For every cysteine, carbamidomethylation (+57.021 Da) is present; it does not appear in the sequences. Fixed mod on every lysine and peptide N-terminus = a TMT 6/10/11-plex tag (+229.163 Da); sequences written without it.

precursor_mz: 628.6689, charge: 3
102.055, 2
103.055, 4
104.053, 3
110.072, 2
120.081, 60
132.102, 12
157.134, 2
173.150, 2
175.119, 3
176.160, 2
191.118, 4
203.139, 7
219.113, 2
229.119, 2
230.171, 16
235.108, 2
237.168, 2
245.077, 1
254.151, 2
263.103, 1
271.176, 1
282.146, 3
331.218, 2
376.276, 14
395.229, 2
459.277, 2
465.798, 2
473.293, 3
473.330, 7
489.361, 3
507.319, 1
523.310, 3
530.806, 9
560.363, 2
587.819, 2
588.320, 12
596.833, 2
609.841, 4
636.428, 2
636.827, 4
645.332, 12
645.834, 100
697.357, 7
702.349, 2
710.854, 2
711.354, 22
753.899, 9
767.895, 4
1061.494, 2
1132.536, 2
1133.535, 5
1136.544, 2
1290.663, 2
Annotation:
y1 +L: 132.102
y2 +A: 203.139
b1 +T: 331.218
b2 +Q: 459.277
b3 +E: 588.320
b4^2 +K: 473.293
b5^2 +D: 530.806
b7 +DD: 1290.663
b7^2: 645.834
b8^2 +M: 711.354
b9^2 +L: 767.895
b7-H2O^2: 636.827
b8-H2O^2: 702.349
int. FA-CO: 191.118
int. FA: 219.113
imm(E): 102.055
imm(M): 104.053
imm(F): 120.081
cleaved tag: 230.171
Possible peptides: {"TQEKDDDMLFAL": "99%"}
Modified residues: only the fixed ones | Calculated monoisotopic mass: 1882.9752 Da | Explained intensity: 70% | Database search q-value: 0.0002 | From protein: Target of Myb1 membrane trafficking protein (Tom1, O88746) | Species: Mus musculus | Observed mass: 1882.985 Da

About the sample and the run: Biological source: Mus musculus. The proteins were cleaved with trypsin. For these measurements the instrument was Q Exactive HF.